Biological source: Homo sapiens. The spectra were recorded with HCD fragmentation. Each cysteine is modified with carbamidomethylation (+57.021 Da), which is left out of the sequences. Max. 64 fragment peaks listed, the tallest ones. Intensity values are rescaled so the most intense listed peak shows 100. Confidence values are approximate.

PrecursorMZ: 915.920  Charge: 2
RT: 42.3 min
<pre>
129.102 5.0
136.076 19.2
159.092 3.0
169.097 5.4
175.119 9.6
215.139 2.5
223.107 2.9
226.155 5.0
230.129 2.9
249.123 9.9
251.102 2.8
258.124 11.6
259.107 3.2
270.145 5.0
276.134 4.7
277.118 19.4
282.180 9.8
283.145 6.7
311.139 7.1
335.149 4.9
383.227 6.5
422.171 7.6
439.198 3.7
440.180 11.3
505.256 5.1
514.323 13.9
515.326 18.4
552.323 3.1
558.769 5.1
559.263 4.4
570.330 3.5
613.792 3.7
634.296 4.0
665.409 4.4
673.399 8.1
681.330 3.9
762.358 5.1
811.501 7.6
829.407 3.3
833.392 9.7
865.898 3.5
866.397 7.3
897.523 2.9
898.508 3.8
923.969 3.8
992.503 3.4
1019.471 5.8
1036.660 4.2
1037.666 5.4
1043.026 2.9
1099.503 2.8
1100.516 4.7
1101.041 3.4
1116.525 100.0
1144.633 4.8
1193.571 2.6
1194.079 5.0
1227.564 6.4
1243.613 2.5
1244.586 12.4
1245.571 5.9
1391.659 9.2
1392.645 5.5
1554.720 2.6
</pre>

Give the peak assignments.
175.119: y1 +R, 335.149: y2 +C, 505.256: y4 +AV, 634.296: y5 +E, 762.358: y6 +Q, 833.392: y7 +A, 1019.471: y8 +W, 1116.525: y9 +P, 558.769: y9(2+), 1244.586: y10 +Q, 1391.659: y11 +F, 1554.720: y12 +Y, 277.118: b2 +EF, 440.180: b3 +Y, 1099.503: y9-NH3, 1227.564: y10-NH3, 613.792: y10-H2O(2+), 259.107: b2-H2O, 422.171: b3-H2O, 249.123: a2, 230.129: internal WA-CO, 258.124: internal WA, 276.134: internal FQ, 283.145: internal FY-CO, 311.139: internal FY, 439.198: internal YFQ, 559.263: internal FQPW, 136.076: Y immonium, 159.092: W immonium

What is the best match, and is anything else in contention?
EFYFQPWAQEAVCR, probability 99%

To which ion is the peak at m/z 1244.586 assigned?
Assignment for m/z 1244.586: y10, i.e. the last 10 residues (QPWAQEAVCR), charge 1+.

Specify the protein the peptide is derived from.
SWI/SNF-related matrix-associated actin-dependent regulator of chromatin subfamily D member 1 (SMARCD1, Q96GM5), residues 480 to 493.

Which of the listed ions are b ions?
b2 and b3.

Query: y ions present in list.
y1, y2, y4, y5, y6, y7, y8, y9, y10, y11 and y12.